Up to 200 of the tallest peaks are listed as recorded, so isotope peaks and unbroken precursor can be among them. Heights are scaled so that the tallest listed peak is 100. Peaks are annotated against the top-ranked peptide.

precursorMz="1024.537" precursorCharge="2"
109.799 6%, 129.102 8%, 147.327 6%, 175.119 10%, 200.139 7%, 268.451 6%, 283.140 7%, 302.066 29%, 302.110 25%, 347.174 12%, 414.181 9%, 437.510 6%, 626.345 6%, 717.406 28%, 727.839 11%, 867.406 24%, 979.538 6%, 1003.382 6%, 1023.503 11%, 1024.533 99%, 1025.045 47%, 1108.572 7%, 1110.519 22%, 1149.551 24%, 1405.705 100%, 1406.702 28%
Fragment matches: 175.119 (y1), 717.406 (y6), 979.538 (y8), 1024.533 (p²⁺), 1108.572 (y9), 1405.705 (y12), 1406.702 (y12+i)
Candidate: IVMNGKPAEEYVPFANLR (good, 90%)
PTMs: none; Chemical formula: C93H146N24O26S; Calculated mass: 2047.0561 Da; Share of listed intensity explained: 50%; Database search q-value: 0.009; Source protein: Small ribosomal subunit protein uS9 (rpsI, A0A3Q8CX02); Location: 28-45; Taxon: Liquorilactobacillus hordei; Stretches of unproven order: I1-K6, P7-E9, Y11-V12, P13-L17

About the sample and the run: Recorded for this sample: organism: Liquorilactobacillus hordei; strain: TMW 1.1822; material: whole culture cells; treatment: none (single culture); time: 10 hour; medium: water kefir medium. Cleaved with trypsin. Fragment spectra were generated by HCD and measured on Q Exactive HF.